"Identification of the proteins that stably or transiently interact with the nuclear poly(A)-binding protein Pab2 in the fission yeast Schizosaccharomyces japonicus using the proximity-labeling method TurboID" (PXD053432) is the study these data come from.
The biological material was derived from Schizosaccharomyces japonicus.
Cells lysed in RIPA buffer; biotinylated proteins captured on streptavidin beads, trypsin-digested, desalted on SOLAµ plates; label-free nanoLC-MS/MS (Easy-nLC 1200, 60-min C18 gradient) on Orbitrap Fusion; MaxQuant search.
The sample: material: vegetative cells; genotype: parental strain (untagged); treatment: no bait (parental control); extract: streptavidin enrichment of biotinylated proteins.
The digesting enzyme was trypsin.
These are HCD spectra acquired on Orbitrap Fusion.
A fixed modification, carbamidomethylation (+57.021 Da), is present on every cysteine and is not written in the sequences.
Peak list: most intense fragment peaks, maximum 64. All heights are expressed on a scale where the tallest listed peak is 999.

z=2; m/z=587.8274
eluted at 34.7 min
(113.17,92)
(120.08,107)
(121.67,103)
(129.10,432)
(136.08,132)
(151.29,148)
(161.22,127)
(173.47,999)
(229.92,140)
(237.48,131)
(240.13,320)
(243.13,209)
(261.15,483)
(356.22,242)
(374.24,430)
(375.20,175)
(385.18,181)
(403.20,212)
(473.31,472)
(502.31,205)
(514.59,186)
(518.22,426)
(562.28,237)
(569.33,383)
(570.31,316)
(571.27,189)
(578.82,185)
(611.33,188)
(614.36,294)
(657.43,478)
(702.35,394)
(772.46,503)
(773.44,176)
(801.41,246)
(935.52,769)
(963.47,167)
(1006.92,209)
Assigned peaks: 261.15: y2 +NK, 374.24: y3 +L, 473.31: y4 +V, 657.43: y6 +AI, 772.46: y7 +D, 935.52: y8 +Y, 240.13: b2 +[-17.0265]-QK, 403.20: b3 +Y, 518.22: b4 +D, 702.35: b6 +AI, 801.41: b7 +V, 129.10: y1-H2O, 375.20: a3, 578.82: prec-H2O++, 136.08: imm. Y
Leading candidate: [-17.0265]-QKYDAIVLNK
Est. probability: 99%
Other candidates: -
Modifications: cyclisation to pyroglutamate on the N-terminus
Molecular formula: C54H87N13O16
Monoisotopic mass: 1173.6394 Da
Precursor error: +0.7 ppm
Matched intensity: 53%
Backbone bonds with an ion: 6 of 9
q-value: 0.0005
Stretches of unproven order: Q1-K2, A5-I6, N9-K10